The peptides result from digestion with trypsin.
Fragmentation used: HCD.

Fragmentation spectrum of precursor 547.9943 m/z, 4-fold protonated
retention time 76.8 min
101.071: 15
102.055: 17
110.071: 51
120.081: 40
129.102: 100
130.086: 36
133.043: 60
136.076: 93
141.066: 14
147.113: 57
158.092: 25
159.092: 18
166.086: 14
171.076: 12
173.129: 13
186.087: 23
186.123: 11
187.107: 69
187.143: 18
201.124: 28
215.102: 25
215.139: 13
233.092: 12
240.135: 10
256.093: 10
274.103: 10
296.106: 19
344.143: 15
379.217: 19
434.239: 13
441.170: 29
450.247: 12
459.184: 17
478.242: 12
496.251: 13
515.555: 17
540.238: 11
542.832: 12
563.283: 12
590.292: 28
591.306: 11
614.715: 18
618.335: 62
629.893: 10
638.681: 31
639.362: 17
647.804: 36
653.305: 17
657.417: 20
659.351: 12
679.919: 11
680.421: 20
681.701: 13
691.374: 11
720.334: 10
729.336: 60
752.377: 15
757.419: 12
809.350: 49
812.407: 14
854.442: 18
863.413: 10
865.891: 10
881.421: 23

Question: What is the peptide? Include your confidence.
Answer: NADGTIC(+57.02)YDSTHYKETWK - confident, 99%

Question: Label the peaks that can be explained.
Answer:
y1: 147.113
y3: 434.239
y4: 563.283
y5: 691.374
y6: 854.442
y7 2+: 496.251
y9 2+: 590.292
y10 2+: 647.804
y11 2+: 729.336
y12 2+: 809.350
y13 2+: 865.891
b2: 186.087
b5: 459.184
y1-H2O: 129.102
y1-NH3: 130.086
y11-H2O 2+: 720.334
b5-H2O: 441.170
a2: 158.092
DGT-H2O internal: 256.093
DGT internal: 274.103
imm. E: 102.055
imm. H: 110.071
imm. C(cam): 133.043
imm. Y: 136.076
imm. W: 159.092

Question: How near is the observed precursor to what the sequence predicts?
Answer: The computed m/z is 547.9956; the error is therefore -2.3 ppm.

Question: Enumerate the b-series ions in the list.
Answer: b2 and b5.